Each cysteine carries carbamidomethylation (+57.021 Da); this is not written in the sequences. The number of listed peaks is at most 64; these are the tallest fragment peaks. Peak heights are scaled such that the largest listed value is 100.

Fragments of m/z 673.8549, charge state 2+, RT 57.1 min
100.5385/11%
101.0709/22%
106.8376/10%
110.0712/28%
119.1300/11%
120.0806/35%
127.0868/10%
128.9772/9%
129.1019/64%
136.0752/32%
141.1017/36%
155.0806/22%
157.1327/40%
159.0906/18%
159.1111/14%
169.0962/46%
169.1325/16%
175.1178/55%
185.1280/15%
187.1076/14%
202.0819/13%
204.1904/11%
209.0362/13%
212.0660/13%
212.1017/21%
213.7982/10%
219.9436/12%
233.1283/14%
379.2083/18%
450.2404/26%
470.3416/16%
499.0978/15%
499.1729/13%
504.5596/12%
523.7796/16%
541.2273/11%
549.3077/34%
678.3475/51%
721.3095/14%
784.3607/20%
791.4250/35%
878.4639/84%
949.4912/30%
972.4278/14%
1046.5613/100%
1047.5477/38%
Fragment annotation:
175.12: y1 +R
379.21: y3 +GF
450.24: y4 +A
549.31: y5 +V
678.35: y6 +E
791.43: y7 +L
878.46: y8 +S
949.49: y9 +A
1046.56: y10 +P
523.78: y10^2
187.11: b2 +VS
169.10: b2-H2O
159.11: a2
202.08: internal SN
212.10: internal NP
120.08: imm F
Peptide: VSNPASLEVAGFR
Assignment confidence: 99%
Modifications: none
Chemical formula: C59H95N17O19
Share of listed intensity explained: 51%
Source protein: Lipoprotein (NITMOv2_3711, A0A0K2GGL1)
Protein's organism: Nitrospira moscoviensis
Neutral mass: 1345.695 Da

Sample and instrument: The biological material was derived from Nitrospira moscoviensis. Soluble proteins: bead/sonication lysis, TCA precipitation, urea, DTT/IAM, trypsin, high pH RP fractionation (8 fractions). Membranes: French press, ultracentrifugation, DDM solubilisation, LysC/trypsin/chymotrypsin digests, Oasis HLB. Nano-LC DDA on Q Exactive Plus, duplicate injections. Recorded for this sample: run type: fraction series; strain: M-1; genome: NZ_CP011801.1; material: cells; medium: NOB mineral salts medium with nitrite; setting: membrane bioreactor, steady state; extract: soluble protein fraction, high pH reversed-phase fractionated; fraction: high pH fraction 5. The enzyme used for digestion was trypsin.